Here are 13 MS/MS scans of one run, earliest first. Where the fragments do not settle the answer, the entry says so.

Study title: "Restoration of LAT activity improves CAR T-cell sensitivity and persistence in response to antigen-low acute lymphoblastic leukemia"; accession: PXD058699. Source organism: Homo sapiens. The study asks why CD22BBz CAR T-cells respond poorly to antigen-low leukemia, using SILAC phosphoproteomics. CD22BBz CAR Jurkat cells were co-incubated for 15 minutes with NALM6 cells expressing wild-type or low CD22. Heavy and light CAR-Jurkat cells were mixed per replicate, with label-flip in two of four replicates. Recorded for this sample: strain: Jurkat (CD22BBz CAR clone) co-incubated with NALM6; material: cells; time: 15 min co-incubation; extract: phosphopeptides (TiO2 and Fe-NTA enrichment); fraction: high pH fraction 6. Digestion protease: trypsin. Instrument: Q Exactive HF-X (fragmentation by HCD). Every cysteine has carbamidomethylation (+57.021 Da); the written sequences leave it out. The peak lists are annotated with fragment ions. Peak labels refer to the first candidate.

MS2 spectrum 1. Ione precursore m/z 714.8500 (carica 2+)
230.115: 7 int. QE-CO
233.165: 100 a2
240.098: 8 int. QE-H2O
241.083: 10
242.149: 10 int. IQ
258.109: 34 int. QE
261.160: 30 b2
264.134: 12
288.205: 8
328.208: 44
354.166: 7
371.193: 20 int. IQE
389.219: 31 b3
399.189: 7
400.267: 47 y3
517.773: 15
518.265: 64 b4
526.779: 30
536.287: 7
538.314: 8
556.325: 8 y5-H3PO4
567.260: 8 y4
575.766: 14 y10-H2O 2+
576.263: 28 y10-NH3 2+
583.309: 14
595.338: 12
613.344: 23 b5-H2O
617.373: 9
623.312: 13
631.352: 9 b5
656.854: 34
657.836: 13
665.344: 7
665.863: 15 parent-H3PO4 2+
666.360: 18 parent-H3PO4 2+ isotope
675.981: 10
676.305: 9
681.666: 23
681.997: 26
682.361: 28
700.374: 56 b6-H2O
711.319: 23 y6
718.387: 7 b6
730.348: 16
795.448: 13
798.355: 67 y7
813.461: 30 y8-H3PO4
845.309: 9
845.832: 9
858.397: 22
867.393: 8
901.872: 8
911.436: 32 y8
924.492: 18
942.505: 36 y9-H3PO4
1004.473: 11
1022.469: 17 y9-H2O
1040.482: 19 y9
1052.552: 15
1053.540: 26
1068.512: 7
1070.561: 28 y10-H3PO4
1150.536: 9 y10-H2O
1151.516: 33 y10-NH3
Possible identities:
1. FIQELSGSS[Phospho]PKR: 0.98

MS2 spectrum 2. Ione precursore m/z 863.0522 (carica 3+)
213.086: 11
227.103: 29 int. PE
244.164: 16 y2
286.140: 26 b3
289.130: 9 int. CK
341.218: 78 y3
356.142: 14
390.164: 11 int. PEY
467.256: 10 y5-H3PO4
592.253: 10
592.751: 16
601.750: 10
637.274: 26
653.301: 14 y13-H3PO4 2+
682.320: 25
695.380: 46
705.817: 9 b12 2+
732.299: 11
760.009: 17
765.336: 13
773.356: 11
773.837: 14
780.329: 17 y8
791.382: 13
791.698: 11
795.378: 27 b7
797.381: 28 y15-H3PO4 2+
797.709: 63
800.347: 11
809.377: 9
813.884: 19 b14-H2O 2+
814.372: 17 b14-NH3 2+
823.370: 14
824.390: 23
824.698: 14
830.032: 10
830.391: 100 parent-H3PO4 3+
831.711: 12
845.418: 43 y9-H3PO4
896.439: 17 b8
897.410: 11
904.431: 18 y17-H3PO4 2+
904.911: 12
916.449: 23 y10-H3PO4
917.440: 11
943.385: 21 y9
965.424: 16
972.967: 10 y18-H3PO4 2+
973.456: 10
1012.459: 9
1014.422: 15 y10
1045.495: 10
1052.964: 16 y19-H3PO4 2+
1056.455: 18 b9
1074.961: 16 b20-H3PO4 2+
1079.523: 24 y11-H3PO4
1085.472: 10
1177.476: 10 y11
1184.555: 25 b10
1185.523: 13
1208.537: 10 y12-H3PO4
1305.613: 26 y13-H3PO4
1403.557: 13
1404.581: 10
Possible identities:
1. VGEVCHITCKPEYAYGSAGS[Phospho]PPK: 0.90
2. VGEVCHITCKPEYAYGS[Phospho]AGSPPK: 0.10
The site of the modification is ambiguous.

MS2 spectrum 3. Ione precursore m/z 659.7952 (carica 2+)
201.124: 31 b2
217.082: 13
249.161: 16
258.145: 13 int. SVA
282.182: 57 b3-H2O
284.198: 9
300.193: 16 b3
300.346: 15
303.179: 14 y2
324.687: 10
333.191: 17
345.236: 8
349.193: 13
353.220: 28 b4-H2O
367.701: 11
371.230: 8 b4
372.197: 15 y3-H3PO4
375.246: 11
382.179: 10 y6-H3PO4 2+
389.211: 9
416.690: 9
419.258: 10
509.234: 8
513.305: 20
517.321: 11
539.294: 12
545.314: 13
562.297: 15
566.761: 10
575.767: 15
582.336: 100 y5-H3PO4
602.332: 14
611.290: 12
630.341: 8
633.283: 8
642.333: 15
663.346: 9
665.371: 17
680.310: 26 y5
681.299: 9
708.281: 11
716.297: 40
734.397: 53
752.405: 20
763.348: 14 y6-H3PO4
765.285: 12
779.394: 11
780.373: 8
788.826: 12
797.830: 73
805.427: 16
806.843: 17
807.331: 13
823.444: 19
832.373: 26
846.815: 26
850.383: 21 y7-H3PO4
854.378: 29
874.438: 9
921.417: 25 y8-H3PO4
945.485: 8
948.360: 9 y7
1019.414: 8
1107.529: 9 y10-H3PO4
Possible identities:
1. LSVAST[Phospho]PIS[Phospho]QR: 0.98

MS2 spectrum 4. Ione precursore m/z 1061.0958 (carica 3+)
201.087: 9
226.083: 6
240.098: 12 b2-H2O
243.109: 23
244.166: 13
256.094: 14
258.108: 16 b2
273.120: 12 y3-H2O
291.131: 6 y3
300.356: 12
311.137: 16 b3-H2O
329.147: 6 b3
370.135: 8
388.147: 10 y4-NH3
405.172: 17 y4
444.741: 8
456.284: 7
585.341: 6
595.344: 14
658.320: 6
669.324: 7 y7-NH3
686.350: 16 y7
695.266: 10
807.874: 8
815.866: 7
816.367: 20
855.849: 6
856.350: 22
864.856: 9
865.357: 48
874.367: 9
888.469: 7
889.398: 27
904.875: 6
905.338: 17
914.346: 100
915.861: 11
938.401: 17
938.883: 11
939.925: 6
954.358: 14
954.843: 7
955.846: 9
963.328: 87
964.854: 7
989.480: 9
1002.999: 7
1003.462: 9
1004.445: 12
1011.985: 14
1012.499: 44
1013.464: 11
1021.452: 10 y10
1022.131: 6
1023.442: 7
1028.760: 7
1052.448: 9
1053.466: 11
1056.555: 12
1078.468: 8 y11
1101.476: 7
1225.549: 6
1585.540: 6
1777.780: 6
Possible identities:
1. EQAEGS[Phospho]EPTSGTEGPEHSVNGPAS[Phospho]PALNQGS: 0.25
2. EQAEGSEPTS[Phospho]GTEGPEHSVNGPAS[Phospho]PALNQGS: 0.05
3. EQAEGSEPT[Phospho]SGTEGPEHSVNGPAS[Phospho]PALNQGS: 0.05
4. EQAEGSEPTSGTEGPEHS[Phospho]VNGPAS[Phospho]PALNQGS: 0.05
5. something unlisted: 0.60
The site of the modification is ambiguous.

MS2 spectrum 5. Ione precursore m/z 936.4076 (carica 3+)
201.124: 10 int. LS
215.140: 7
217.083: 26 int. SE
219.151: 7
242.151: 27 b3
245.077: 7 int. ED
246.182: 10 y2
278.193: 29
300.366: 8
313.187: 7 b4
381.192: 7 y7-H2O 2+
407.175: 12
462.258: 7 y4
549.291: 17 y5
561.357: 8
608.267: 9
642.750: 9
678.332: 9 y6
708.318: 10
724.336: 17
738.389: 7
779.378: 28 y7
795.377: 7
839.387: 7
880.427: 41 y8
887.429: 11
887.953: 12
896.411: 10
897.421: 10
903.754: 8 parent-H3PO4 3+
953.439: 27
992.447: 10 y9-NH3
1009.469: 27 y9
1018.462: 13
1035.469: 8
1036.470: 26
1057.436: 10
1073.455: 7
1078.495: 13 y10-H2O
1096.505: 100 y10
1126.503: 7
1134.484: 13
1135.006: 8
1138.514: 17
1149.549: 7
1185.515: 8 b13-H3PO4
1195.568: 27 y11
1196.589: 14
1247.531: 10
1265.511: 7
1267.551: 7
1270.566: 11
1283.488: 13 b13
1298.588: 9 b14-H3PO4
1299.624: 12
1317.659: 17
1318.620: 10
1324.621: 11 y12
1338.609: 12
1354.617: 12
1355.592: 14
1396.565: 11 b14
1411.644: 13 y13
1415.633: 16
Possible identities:
1. GLAAEDS[Phospho]GGDSKDLSEVSETTESTDVK: 0.55
2. GLAAEDSGGDS[Phospho]KDLSEVSETTESTDVK: 0.40
The site of the modification is ambiguous.

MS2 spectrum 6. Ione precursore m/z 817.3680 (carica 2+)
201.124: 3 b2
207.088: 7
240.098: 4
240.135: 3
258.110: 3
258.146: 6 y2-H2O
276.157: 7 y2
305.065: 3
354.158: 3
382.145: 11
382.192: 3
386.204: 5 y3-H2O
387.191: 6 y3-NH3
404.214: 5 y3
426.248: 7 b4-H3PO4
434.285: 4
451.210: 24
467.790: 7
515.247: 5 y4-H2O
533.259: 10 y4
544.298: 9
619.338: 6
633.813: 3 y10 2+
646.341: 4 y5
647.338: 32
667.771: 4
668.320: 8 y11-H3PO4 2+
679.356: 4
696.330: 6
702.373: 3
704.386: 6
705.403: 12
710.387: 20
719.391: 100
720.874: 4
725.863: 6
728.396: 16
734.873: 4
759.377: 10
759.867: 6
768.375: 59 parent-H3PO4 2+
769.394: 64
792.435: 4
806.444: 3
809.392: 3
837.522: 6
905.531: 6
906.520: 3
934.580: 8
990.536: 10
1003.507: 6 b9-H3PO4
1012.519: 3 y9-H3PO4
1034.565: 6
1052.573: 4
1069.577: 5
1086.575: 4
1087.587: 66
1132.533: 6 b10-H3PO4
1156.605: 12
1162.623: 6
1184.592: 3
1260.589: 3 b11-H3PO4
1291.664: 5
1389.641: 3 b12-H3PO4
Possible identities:
1. SLS[Phospho]RPSS[Phospho]LIEQEK: 0.60
2. SLS[Phospho]RPS[Phospho]SLIEQEK: 0.35
The site of the modification is ambiguous.

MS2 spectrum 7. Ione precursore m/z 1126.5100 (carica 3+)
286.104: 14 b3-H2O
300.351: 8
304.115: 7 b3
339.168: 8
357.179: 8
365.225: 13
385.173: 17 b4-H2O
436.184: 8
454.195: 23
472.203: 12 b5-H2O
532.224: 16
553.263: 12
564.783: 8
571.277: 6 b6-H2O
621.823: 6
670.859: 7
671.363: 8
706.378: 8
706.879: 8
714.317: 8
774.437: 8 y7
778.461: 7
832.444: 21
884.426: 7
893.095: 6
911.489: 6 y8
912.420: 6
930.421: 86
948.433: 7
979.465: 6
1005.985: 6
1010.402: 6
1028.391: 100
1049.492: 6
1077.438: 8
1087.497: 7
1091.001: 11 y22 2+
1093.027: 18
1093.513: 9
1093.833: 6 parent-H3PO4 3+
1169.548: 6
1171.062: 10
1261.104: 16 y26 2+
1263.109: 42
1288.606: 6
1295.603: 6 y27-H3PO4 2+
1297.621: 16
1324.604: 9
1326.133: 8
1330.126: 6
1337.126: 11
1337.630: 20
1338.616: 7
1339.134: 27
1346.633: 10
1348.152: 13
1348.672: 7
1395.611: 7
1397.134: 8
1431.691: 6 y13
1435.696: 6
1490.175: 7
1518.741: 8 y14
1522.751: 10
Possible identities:
1. ESSVSVTS[Phospho]PSGVSSSTSGGVSSTSNMHGSLLQEK: 0.55
2. something unlisted: 0.45

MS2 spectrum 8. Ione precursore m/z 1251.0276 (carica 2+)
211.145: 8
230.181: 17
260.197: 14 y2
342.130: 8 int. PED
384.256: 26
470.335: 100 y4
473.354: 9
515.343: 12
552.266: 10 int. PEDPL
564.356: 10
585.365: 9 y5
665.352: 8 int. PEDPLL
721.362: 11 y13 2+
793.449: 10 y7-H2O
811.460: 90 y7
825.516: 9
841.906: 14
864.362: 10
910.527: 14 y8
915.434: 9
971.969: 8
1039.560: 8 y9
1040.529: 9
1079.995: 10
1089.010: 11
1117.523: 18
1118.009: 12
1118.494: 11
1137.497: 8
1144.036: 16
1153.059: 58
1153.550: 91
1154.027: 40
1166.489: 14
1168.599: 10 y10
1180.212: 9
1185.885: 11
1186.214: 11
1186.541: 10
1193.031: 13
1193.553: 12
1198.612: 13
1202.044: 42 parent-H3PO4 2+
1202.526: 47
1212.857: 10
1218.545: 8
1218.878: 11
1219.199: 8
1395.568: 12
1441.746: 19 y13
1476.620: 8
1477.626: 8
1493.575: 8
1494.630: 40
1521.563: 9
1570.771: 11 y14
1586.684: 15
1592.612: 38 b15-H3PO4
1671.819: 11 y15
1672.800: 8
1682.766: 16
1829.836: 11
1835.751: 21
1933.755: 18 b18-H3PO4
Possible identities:
1. VSGDS[Phospho]S[Phospho]HTETTAEEVPEDPLLK: 0.30
2. VS[Phospho]GDS[Phospho]SHTETTAEEVPEDPLLK: 0.25
3. VS[Phospho]GDSS[Phospho]HTETTAEEVPEDPLLK: 0.25
4. something unlisted: 0.20
The site of the modification is ambiguous.

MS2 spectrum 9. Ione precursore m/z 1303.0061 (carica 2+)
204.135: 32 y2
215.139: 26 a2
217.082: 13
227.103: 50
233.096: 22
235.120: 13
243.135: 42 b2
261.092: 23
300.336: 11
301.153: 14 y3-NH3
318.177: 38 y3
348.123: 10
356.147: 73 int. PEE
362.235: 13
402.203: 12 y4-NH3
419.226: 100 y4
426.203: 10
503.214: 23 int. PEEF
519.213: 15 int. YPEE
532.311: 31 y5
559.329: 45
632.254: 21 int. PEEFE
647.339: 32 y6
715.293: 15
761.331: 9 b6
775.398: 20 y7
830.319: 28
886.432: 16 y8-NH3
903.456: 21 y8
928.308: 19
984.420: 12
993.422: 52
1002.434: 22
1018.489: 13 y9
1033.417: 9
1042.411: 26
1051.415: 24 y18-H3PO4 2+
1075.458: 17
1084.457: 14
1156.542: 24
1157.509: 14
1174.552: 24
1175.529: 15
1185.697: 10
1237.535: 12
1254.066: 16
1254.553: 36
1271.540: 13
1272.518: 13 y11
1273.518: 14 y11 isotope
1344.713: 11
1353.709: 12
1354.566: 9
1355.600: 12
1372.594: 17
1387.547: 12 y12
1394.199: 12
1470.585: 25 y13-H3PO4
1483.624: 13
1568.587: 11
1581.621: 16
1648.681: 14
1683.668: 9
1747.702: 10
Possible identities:
1. ELYPEEFET[Phospho]DS[Phospho]SDQQDITNGK: 0.60
2. ELYPEEFET[Phospho]DSS[Phospho]DQQDITNGK: 0.40
The site of the modification is ambiguous.

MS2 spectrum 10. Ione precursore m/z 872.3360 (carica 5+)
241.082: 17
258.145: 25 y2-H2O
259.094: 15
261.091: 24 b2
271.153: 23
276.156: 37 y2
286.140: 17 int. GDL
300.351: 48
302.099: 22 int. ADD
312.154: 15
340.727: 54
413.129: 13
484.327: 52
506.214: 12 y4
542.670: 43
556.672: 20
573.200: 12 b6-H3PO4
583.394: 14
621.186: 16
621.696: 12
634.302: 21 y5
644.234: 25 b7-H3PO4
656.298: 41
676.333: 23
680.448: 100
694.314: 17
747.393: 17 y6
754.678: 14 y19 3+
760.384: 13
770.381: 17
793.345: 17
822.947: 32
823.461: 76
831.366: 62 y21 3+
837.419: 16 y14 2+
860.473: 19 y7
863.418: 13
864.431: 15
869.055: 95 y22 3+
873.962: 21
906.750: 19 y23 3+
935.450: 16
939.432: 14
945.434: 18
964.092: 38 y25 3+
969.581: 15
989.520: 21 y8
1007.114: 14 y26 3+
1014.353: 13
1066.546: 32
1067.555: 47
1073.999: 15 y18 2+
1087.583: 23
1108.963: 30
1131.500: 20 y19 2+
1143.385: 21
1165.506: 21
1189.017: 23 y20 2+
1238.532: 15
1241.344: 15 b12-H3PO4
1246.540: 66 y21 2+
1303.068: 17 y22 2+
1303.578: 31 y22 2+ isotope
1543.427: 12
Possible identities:
1. MES[Phospho]EGGADDS[Phospho]AEEGDLLDDDDNEDRGDDQLELIKDDEK: 0.90

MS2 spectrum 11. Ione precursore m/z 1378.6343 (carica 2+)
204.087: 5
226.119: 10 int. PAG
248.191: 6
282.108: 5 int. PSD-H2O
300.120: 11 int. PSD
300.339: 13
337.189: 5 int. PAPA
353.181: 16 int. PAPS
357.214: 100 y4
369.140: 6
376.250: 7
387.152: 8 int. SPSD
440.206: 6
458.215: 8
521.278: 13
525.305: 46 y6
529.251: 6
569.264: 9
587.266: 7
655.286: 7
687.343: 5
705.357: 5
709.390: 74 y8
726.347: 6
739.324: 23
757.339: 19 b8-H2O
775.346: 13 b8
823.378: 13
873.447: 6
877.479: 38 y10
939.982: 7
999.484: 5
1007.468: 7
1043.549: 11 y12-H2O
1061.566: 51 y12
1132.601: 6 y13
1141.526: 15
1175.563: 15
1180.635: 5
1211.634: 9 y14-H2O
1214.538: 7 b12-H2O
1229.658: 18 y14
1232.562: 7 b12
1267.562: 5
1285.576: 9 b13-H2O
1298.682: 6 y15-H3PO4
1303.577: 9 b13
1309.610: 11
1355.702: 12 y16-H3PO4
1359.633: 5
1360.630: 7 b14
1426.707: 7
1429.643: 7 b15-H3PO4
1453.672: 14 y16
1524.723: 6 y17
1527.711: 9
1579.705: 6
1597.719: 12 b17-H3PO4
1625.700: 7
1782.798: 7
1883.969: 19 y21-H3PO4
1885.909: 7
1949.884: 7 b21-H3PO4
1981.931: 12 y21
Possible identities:
1. STSPSDSLPCSLAGS[Phospho]PAPSPAPSPAPAGL: 0.90

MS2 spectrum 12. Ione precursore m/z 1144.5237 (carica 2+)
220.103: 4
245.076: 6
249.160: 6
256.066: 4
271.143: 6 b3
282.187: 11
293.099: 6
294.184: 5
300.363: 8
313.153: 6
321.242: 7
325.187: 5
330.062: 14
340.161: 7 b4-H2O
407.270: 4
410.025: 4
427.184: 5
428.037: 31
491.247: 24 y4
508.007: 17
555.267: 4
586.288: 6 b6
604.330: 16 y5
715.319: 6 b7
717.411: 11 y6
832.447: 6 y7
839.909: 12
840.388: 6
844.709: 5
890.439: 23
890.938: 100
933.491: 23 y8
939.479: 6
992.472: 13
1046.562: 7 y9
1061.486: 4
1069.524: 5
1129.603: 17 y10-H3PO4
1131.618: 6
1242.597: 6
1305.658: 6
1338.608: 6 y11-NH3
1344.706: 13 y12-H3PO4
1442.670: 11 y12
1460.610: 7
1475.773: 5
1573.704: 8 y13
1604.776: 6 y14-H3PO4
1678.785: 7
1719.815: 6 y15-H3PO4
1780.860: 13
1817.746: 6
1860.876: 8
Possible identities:
1. AAQSLDEMSQT[Phospho]ITDLLSEQK: 0.80
2. AAQSLDEMS[Phospho]QTITDLLSEQK: 0.15
The site of the modification is ambiguous.

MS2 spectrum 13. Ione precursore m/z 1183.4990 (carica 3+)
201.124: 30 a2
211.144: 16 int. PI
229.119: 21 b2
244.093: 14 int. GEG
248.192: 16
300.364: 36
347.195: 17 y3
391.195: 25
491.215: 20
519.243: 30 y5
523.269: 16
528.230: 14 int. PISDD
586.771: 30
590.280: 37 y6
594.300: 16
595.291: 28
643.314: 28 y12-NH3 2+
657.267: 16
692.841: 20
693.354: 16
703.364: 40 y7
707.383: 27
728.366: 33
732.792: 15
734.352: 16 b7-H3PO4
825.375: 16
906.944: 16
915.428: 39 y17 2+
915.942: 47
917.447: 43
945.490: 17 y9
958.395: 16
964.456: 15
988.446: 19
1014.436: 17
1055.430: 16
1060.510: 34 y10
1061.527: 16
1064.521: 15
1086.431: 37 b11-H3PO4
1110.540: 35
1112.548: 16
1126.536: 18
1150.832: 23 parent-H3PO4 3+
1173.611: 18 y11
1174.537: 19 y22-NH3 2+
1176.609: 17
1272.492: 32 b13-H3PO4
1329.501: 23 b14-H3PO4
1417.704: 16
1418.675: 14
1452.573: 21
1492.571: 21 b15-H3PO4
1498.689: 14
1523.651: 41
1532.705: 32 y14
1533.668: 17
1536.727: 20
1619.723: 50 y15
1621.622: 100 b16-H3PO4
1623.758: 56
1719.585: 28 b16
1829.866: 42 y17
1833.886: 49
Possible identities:
1. LDDAHS[Phospho]LGS[Phospho]GAGEGYEPISDDELDEILAGDAEK: 0.90